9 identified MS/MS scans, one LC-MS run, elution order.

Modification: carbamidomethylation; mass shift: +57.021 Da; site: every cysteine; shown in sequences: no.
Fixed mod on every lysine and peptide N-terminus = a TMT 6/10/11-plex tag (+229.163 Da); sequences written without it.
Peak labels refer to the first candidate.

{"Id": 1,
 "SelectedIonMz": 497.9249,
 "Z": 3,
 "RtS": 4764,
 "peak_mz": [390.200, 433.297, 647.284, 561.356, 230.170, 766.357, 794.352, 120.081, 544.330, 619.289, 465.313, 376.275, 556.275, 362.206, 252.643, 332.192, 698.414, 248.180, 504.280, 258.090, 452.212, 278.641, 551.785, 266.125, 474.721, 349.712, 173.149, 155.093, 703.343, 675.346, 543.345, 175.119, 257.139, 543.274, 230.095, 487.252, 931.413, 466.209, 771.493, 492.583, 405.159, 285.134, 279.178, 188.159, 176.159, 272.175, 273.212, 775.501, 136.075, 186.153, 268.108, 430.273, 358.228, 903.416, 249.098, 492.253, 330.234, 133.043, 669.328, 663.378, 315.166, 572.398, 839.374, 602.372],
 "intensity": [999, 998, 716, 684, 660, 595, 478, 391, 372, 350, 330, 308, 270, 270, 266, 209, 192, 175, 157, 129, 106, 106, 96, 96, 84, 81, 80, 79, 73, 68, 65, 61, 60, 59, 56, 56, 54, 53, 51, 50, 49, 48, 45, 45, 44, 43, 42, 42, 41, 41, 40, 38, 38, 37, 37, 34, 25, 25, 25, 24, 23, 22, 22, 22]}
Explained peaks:
  120.081 imm. F
  133.043 imm. C(cam)
  230.095 internal-PC-CO
  230.170 intact tag
  257.139 internal-FH-CO
  258.090 internal-PC
  266.125 internal-HQ
  285.134 internal-FH
  349.712 y4^2
  362.206 a1
  376.275 y1
  390.200 b1
  405.159 internal-PCF
  433.297 y2
  466.209 b5^2
  487.252 b2
  492.253 prec-NH3^3
  492.583 prec-NH3^3 13C
  543.274 y7-NH3^2
  543.345 y3-H2O
  544.330 y3-NH3
  551.785 y7^2
  561.356 y3
  619.289 a3
  647.284 b3
  698.414 y4
  766.357 a4
  794.352 b4
  903.416 a5
  931.413 b5
Match: CPCFHQGK
Confidence in the match: 99%
Cleavages seen: 7 of 7
Residues whose order the peaks leave open: none

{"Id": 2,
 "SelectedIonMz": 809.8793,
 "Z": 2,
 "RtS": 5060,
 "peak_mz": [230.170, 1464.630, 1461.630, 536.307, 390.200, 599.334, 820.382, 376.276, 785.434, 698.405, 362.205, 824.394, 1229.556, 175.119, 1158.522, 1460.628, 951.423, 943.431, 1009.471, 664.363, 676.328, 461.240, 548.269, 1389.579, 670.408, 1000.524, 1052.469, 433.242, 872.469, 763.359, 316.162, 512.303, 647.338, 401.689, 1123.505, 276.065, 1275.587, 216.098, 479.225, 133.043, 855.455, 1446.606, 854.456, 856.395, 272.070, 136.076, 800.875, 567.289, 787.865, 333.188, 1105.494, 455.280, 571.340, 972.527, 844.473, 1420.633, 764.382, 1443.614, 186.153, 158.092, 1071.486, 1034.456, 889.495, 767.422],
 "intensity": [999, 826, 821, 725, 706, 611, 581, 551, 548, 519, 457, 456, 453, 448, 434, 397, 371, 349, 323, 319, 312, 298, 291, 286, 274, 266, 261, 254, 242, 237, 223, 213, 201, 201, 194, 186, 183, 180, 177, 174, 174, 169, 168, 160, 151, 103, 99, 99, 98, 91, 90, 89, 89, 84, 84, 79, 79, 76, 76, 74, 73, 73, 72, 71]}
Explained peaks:
  133.043 imm. C(cam)
  136.076 imm. Y
  158.092 y1-NH3
  175.119 y1
  230.170 intact tag
  316.162 y3-NH3
  333.188 y3
  362.205 a1
  390.200 b1
  433.242 a2
  461.240 b2
  479.225 y4-NH3
  548.269 b3
  567.289 y5
  676.328 b4
  763.359 b5
  800.875 prec-H2O^2
  820.382 b6
  856.395 y8
  943.431 y9
  951.423 b7
  1034.456 b8-H2O
  1052.469 b8
  1071.486 y10
  1105.494 b9-H2O
  1123.505 b9
  1158.522 y11
  1229.556 y12
Match: CASQSGMTAYGTR
Confidence in the match: 99%
Cleavages seen: 11 of 12
Residues whose order the peaks leave open: G11-T12

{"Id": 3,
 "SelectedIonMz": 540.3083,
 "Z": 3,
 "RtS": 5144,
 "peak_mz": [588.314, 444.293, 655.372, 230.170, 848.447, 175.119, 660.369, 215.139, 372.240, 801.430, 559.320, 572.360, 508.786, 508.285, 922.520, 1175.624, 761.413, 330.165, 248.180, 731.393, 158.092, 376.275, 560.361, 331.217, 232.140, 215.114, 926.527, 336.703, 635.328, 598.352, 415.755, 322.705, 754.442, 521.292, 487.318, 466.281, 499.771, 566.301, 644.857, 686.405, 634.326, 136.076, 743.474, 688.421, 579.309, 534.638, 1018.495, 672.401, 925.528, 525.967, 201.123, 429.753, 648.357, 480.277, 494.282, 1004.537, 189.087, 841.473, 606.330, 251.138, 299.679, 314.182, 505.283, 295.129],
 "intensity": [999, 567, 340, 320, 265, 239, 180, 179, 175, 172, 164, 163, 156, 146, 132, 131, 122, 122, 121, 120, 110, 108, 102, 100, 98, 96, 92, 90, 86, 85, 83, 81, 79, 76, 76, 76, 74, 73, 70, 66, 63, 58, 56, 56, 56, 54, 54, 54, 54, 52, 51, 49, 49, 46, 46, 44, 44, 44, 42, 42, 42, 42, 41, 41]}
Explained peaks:
  158.092 y1-NH3
  175.119 y1
  189.087 internal-ST
  215.114 y2-NH3
  230.170 intact tag
  232.140 y2
  299.679 b3-NH3^2
  314.182 y3-NH3
  330.165 internal-TDL
  336.703 b4^2
  429.753 b6^2
  444.293 y4
  480.277 b7^2
  487.318 b2
  534.638 prec-NH3^3
  559.320 y5
  579.309 b9-H2O^2
  588.314 b9^2
  598.352 b3-NH3
  644.857 b10^2
  655.372 b4-NH3
  660.369 y6
  672.401 b4
  754.442 b5-NH3
  761.413 y7
  841.473 b6-NH3
  848.447 y8
  1004.537 y10
  1175.624 b9
Match: RTQGVSTTDLVGR
Confidence in the match: 99%
Cleavages seen: 11 of 12
Residues whose order the peaks leave open: R1-T2

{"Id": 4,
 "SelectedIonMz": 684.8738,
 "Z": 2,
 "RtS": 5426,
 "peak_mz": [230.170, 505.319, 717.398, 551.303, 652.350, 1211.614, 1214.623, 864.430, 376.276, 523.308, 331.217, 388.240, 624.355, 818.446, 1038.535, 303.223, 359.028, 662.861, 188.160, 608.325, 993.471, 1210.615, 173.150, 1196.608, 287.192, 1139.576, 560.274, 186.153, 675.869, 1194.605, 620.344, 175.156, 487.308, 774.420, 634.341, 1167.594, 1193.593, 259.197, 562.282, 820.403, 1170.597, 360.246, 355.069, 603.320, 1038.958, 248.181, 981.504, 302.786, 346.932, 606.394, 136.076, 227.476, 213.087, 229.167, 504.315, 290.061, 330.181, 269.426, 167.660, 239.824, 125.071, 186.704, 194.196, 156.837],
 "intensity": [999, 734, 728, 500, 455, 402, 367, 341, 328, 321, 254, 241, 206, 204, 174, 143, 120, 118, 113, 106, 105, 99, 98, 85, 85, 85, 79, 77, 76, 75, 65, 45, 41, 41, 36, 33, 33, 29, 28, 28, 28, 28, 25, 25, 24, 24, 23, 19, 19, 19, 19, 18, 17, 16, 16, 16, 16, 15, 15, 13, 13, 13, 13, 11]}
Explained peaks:
  136.076 imm. Y
  213.087 internal-PD
  230.170 intact tag
  303.223 a1
  331.217 b1
  360.246 a2
  376.276 y1
  388.240 b2
  487.308 y2-H2O
  505.319 y2
  523.308 a3
  551.303 b3
  603.320 y3-NH3
  620.344 y3
  624.355 a4
  634.341 b4-H2O
  652.350 b4
  675.869 prec-H2O^2
  717.398 y4
  818.446 y5
  864.430 b6
  981.504 y6
  993.471 b7
  1038.535 y7
Match: TGYTPDEK
Confidence in the match: 99%
Cleavages seen: 7 of 7
Residues whose order the peaks leave open: none

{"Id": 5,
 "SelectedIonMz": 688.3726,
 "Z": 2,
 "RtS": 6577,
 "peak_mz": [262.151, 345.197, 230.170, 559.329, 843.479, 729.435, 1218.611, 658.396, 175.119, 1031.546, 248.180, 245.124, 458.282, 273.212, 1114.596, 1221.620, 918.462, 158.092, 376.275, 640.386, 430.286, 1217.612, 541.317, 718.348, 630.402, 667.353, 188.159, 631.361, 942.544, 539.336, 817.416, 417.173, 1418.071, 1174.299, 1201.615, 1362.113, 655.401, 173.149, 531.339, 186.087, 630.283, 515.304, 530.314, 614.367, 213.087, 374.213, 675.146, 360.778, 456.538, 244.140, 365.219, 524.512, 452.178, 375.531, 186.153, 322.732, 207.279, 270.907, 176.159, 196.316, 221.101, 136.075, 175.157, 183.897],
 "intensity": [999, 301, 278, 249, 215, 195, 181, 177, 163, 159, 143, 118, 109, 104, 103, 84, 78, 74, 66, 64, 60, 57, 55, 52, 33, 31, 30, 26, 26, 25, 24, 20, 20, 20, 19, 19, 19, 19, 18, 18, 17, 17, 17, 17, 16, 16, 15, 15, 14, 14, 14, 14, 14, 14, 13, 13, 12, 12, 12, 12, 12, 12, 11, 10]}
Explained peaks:
  158.092 y1-NH3
  175.119 y1
  186.087 internal-AN
  230.170 intact tag
  244.140 y2-H2O
  245.124 y2-NH3
  262.151 y2
  345.197 b1
  417.173 y4-NH3
  430.286 a2
  458.282 b2
  531.339 a3
  541.317 b3-H2O
  559.329 b3
  630.283 y6-NH3
  630.402 a4
  640.386 b4-H2O
  658.396 b4
  718.348 y7
  729.435 b5
  817.416 y8
  843.479 b6
  918.462 y9
  942.544 b7
  1031.546 y10
  1114.596 b9
  1201.615 b10
Match: DLTVANVGDSR
Confidence in the match: 99%
Cleavages seen: 9 of 10
Residues whose order the peaks leave open: G8-D9

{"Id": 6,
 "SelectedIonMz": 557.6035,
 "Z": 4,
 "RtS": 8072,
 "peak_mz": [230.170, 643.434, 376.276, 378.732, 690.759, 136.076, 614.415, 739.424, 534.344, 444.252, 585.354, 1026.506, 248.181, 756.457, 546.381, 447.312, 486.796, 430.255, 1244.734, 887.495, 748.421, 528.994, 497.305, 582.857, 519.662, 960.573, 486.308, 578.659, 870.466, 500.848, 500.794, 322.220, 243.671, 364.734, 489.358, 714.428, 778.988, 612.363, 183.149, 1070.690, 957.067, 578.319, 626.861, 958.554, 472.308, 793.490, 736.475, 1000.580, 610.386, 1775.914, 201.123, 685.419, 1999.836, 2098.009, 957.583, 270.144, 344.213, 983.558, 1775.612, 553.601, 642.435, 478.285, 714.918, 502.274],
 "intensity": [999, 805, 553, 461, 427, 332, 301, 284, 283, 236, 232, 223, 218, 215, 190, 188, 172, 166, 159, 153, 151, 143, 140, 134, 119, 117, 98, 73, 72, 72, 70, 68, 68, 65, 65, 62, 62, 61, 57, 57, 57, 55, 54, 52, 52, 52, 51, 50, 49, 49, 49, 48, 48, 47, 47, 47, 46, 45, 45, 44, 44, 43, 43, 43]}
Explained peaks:
  230.170 intact tag
  322.220 y4^2
  376.276 y1
  378.732 b4^2
  444.252 b5^2
  472.308 internal-NK
  489.358 y2
  497.305 b2-NH3
  500.794 b6^2
  500.848 y5^2
  528.994 b9^3
  546.381 y3
  610.386 b3-NH3
  614.415 y7^2
  643.434 y4
  736.475 y9^2
  739.424 b4-NH3
  756.457 b4
  870.466 b5-NH3
  887.495 b5
  983.558 b6-NH3
  1000.580 b6
Match: RQLEMILNKPGLK
Confidence in the match: 99%
Cleavages seen: 8 of 12
Residues whose order the peaks leave open: R1-E4, L7-N8

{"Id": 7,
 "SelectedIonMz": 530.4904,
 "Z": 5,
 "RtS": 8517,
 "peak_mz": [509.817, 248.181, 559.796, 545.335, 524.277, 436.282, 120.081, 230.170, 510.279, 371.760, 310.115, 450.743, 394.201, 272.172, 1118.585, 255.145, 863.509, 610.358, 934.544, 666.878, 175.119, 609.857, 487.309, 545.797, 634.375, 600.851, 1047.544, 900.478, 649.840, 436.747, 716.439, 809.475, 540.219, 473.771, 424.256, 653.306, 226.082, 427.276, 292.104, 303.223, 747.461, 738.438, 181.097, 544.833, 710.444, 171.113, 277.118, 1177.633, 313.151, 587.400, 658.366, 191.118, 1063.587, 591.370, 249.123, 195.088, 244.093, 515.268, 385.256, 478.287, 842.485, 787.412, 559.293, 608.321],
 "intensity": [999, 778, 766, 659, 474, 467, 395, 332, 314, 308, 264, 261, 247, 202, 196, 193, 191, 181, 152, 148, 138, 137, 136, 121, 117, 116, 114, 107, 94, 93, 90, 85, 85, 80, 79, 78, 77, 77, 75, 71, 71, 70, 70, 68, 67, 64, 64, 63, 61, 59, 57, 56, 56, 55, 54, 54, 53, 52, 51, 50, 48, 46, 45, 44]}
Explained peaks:
  120.081 imm. F
  175.119 y1
  195.088 internal-GH
  226.082 internal-NE-H2O
  230.170 intact tag
  244.093 internal-NE
  249.123 internal-FT
  255.145 y2-NH3
  272.172 y2
  277.118 internal-FE
  313.151 internal-PTN
  371.760 y4^2
  385.256 y3
  394.201 b5^2
  427.276 y5-H2O^2
  436.282 y5^2
  450.743 b6^2
  487.309 internal-EK
  509.817 y6^2
  515.268 b7-H2O^2
  524.277 b7^2
  545.335 y7^2
  559.796 b8^2
  600.851 y8-H2O^2
  608.321 b9^2
  609.857 y8^2
  610.358 y8^2 13C
  634.375 internal-FEK
  649.840 b10-H2O^2
  658.366 y9-NH3^2
  666.878 y9^2
  747.461 internal-FEKL
  900.478 b6
  1047.544 b7
  1118.585 b8
Match: DGHFTLFAPTNEAFEKLPR
Confidence in the match: 99%
Cleavages seen: 14 of 18
Residues whose order the peaks leave open: D1-T5

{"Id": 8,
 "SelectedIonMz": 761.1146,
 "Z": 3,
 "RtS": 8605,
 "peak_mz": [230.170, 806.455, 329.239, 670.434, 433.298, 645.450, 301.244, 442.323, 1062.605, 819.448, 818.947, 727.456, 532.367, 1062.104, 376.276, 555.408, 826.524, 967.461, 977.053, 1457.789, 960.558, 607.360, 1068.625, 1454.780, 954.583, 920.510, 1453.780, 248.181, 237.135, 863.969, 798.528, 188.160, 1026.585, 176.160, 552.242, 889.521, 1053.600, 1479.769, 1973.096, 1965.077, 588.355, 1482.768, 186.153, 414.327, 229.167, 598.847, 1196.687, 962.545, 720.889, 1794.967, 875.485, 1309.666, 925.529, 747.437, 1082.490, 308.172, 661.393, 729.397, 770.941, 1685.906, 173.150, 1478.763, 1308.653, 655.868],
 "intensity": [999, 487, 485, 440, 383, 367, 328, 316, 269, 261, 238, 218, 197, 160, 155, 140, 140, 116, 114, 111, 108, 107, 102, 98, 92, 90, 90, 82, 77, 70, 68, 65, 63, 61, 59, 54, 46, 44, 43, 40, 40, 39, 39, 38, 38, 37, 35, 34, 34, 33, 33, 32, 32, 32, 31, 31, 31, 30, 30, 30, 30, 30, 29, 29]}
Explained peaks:
  230.170 intact tag
  301.244 a1
  329.239 b1
  376.276 y1
  414.327 a2
  433.298 y2
  442.323 b2
  532.367 y3
  555.408 b3
  598.847 y9-NH3^2
  607.360 y9^2
  645.450 y4
  655.868 y10-NH3^2
  661.393 b10^2
  670.434 b4
  727.456 b5
  798.528 a6
  806.455 y13^2
  818.947 b13^2
  819.448 b13^2 13C
  826.524 b6
  863.969 y14^2
  875.485 b14^2
  889.521 y6
  920.510 y15^2
  954.583 b7
  960.558 y7
  977.053 y16^2
  1068.625 b8
  1196.687 y9-NH3
Match: VLLDGVQNPRAEDLVGK
Confidence in the match: 99%
Cleavages seen: 14 of 16
Residues whose order the peaks leave open: P9-R10, E12-D13

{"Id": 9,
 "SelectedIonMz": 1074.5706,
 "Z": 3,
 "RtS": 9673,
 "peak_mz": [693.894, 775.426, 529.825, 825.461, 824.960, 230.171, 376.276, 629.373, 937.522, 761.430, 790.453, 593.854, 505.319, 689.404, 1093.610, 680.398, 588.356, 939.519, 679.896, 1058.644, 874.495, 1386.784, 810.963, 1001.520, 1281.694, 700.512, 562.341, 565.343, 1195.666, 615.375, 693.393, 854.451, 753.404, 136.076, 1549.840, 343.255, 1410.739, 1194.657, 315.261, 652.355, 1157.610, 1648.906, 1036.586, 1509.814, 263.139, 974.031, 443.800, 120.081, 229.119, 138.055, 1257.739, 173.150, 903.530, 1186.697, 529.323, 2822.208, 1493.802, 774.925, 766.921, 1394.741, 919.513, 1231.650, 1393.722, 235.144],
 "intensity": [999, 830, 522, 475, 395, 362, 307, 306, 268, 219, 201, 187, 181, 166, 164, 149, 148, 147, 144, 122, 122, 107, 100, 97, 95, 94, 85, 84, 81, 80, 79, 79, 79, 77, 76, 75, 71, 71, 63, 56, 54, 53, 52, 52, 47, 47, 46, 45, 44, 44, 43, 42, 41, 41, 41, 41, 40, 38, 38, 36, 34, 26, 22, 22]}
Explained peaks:
  120.081 imm. F
  136.076 imm. Y
  229.119 internal-VE
  230.171 intact tag
  235.144 internal-YV-CO
  263.139 internal-YV
  315.261 a1
  343.255 b1
  376.276 y1
  443.800 b3^2
  505.319 y2
  529.825 b5^2
  565.343 b6^2
  588.356 y3-CH4SO
  593.854 b7^2
  629.373 b8^2
  652.355 y3
  689.404 y4-CH4SO
  693.894 b9^2
  700.512 b2
  753.404 y4
  775.426 b10^2
  790.453 y5-CH4SO
  824.960 b11^2
  825.461 b11^2 13C
  854.451 y5
  874.495 b12^2
  937.522 y6-CH4SO
  1001.520 y6
  1036.586 y7-CH4SO
  1058.644 b5
  1093.610 y8-CH4SO
  1157.610 y8
  1186.697 b7
  1194.657 y9-CH4SO
  1195.666 y9-CH4SO 13C
  1257.739 b8
  1281.694 y10-CH4SO
  1386.784 b9
  1410.739 y11-CH4SO
  1549.840 b10
  1648.906 b11
Match: IKWGDAGAEYVVESTGVFTTM(ox)EK
Confidence in the match: 99%
Cleavages seen: 18 of 22
Residues whose order the peaks leave open: G4-D5, E13-T15, G16-V17

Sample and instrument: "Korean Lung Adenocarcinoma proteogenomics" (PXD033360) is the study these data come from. Organism of origin: Homo sapiens. Recorded for this sample: material: lung tissue; clinical group: never-smoker lung adenocarcinoma without EGFR or ALK alteration; extract: tryptic peptides, high-pH reversed-phase fraction, global proteome; fraction: 6. Peptides were generated by digestion with trypsin. MS2 spectra: HCD, acquired on Q Exactive.